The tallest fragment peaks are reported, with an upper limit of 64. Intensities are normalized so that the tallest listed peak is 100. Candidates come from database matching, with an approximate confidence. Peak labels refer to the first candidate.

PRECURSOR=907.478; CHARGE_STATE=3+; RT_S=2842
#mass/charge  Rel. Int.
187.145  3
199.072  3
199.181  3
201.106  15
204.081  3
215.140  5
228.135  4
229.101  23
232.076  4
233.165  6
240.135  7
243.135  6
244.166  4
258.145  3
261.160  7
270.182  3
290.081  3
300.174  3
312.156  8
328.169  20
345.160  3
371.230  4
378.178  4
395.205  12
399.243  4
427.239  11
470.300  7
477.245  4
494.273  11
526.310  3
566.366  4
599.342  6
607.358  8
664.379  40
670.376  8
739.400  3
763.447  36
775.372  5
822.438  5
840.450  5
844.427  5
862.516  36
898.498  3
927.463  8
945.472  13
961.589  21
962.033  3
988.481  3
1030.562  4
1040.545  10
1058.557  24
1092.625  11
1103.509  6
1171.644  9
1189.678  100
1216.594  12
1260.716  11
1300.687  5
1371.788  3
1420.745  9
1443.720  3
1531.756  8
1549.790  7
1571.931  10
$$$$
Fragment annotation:
y3 +GYR	395.205
y4 +V	494.273
y5 +I	607.358
y6 +G	664.379
y7 +V	763.447
y8 +V	862.516
y9 +V	961.589
y10 +M	1092.625
y11 +P	1189.678
y12 +A	1260.716
y13 +C[+57.0215]	1420.745
y14 +E	1549.790
b2 +KE	258.145
b3 +I	371.230
b4 +V	470.300
b5 +E	599.342
b5 2+	300.174
b6 +A	670.376
b7 +C[+71.0371]	844.427
b8 +T	945.472
b9 +I	1058.557
b10 +I	1171.644
b11 +E	1300.687
b13 +C[+57.0215]A	1531.756
y3-NH3	378.178
y4-NH3	477.245
b2-H2O	240.135
b8-H2O	927.463
b9-H2O	1040.545
a9	1030.562
int TI-CO	187.145
int PM-CO	201.106
int C[+57.0215]A-CO	204.081
int TI	215.140
int PM	229.101
int C[+57.0215]A	232.076
int EI	243.135
int VGI	270.182
int EC[+57.0215]	290.081
int PMV	328.169
int PMVV	427.239
int PMVVV	526.310
Best match: KEIVEAC[+71.0371]TIIEC[+57.0215]APMVVVGIVGYR
How sure: very likely
Not ruled out: none found
Modifications: propionamide on C7 and carbamidomethylation on C12 | Formula: C120H202N30O35S3 | Matched intensity: 83% | Source protein: 60S ribosomal protein L3 (PF3D7_1027800, Q8IJC6) | Organism: Plasmodium falciparum | Precursor neutral mass: 2719.412 Da

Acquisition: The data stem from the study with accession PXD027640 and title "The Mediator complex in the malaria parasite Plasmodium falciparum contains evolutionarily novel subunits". The biological material was derived from Plasmodium falciparum 3D7. Co-immunoprecipitation of HA-tagged PfMed31 from P. falciparum 3D7 parasites; bound proteins analysed by LC-MS/MS on a Q Exactive. The sample: strain: 3D7; genotype: PfMed31 HA-tagged; treatment: bait: PfMed31-HA. The sample was digested using trypsin. MS/MS acquired on Q Exactive.